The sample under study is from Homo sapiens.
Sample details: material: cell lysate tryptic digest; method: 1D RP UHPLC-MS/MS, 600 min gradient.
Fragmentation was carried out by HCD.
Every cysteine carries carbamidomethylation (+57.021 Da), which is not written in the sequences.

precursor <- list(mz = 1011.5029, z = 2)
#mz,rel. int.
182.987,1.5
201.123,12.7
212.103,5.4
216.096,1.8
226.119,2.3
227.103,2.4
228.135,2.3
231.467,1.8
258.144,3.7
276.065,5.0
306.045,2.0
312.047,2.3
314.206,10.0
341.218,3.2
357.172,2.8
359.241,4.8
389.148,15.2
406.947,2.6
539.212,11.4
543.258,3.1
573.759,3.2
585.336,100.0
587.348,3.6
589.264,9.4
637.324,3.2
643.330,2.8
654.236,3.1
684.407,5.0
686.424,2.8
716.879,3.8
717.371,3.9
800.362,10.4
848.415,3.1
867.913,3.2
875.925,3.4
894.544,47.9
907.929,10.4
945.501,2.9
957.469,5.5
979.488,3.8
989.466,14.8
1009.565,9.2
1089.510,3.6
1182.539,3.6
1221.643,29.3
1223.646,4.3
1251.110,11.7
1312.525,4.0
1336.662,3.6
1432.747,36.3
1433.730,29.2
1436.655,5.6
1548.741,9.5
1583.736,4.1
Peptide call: SLLCDPNPDDPLVPEIAR with an M+1 precursor
Est. probability: 0.45
Other contenders: SLLCDPN(deam)PDDPLVPEIAR (0.45)
Marked peaks (top candidate): 201.123 [b2] | 212.103 [PN internal] | 227.103 [PE internal] | 276.065 [CD internal] | 314.206 [b3] | 359.241 [y3] | 389.148 [LCD internal] | 539.212 [PNPDD internal] | 585.336 [y5] | 589.264 [b5] | 637.324 [PDDPLV internal] | 684.407 [y6] | 716.879 [y13^2] | 800.362 [b7] | 894.544 [y8] | 1009.565 [y9] | 1221.643 [y11] | 1432.747 [y13] | 1436.655 [b13]